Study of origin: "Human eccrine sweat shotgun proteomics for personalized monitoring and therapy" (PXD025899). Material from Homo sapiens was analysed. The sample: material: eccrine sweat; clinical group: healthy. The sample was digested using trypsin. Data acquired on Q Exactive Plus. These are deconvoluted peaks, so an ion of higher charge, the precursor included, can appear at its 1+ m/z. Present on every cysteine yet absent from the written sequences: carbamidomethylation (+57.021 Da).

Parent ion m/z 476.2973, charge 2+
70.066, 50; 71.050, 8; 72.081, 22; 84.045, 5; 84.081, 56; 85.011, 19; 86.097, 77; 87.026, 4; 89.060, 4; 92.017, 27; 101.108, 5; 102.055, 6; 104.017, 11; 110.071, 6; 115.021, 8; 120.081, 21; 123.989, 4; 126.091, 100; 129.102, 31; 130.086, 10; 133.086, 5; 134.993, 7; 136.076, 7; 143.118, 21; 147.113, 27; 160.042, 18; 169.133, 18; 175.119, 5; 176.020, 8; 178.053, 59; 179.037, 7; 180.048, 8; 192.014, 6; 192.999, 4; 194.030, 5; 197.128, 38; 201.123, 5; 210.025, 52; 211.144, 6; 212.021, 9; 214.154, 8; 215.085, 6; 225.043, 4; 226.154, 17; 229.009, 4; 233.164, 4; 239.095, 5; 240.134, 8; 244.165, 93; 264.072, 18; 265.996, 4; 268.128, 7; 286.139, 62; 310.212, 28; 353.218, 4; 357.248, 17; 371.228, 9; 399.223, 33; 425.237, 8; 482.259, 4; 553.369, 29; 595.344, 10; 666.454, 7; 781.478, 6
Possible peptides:
- DGLPVLIPK (98%)
Elemental formula: C45H78N10O12; Calculated mass: 950.5801 Da; Precursor mass error: -0.0 ppm; Explained intensity: 44%; Bonds covered: 5 of 8; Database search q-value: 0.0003; Measured neutral mass: 950.580 Da; Order not fixed by the main ion series: D1-L3, P4-V5
Assigned peaks: y1 147.113; y2 244.165; y3 357.248; y6 666.454; b3 286.139; b5 482.259; b6 595.344; y1-H2O 129.102; y1-NH3 130.086; y2-H2O 226.154; b3-H2O 268.128; int(LPV) 310.212; imm. P 70.066; imm. V 72.081; imm. K-NH3 84.081; imm. L/I 86.097; imm. K 101.108